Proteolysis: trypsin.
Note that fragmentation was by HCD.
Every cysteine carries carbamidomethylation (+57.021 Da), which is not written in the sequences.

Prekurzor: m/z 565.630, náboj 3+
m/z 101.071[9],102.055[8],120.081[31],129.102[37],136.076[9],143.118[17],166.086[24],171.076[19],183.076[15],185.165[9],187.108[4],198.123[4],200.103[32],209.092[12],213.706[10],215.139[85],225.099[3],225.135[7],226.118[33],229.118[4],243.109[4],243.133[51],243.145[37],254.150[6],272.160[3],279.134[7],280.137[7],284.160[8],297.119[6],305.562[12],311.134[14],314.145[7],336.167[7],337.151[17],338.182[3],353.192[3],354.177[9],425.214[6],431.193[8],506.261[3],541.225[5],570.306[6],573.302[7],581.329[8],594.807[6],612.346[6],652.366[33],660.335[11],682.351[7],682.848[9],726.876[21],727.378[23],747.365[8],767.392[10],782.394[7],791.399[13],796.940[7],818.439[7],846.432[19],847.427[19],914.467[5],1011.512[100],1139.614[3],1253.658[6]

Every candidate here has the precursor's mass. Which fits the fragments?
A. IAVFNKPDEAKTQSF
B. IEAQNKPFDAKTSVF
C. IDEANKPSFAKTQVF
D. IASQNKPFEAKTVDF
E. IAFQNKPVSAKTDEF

Candidate B. b and y ion matches: 2 for A, 13 for B, 4 for C, 3 for D and 3 for E.

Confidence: 0.99
Ions assigned: immonium Q (101.07), immonium E (102.06), immonium F (120.08), y1 (166.09), internal SV (187.11), internal AQ (200.10), a2 (215.14), internal QN (243.11), b2 (243.13), internal NK (243.15), internal AQN (314.15), internal PFDA (431.19), y9²⁺ (506.26), y10²⁺ (570.31), y5 (581.33), y6 (652.37), internal PFDAKT (660.34), y12-H2O²⁺ (682.35), y12-NH3²⁺ (682.85), y13²⁺ (726.88), y13²⁺ 13C (727.38), y7 (767.39), y14-H2O²⁺ (782.39), y14²⁺ (791.40), y8 (914.47), y9 (1011.51), y10 (1139.61), y11 (1253.66)